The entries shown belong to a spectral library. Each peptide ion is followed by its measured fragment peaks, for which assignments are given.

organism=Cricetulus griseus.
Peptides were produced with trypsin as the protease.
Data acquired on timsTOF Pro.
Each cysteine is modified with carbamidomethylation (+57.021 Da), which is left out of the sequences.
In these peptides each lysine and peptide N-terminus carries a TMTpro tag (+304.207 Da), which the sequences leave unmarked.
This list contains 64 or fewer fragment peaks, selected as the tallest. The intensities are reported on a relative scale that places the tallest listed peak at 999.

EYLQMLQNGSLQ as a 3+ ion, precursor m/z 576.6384
101.07  78
136.07  536 <immonium Y>
147.08  311 <y1>
182.06  39
198.08  39
219.13  70
226.08  47
237.09  66
239.15  220
253.24  777
255.25  996
259.26  909
261.27  919
263.27  942
267.29  999
305.21  58 <cleaved tag>
309.10  69
313.19  72
317.17  82
333.16  160
343.17  138
345.25  70
352.13  31
361.12  155
367.21  43
391.13  49
393.20  64
406.26  51 <a1>
418.29  42
427.18  33
434.26  305 <b1>
448.17  25
451.32  50
483.21  31
489.33  51
519.28  43
538.35  38
547.32  39
550.31  41
565.37  36
569.33  136 <a2>
596.31  32
597.32  889 <b2>
614.34  24
623.35  86
635.40  26
646.40  31
652.40  66
660.40  33
663.39  56
682.40  102 <a3>
684.41  26
709.41  44
710.40  422 <b3>
720.41  32
721.42  83
727.43  53
736.44  51
737.30  25
810.46  93 <a4>
834.51  51
838.46  504 <b4>
969.50  149 <b5>
1141.50  28
Reliability: confident, 98%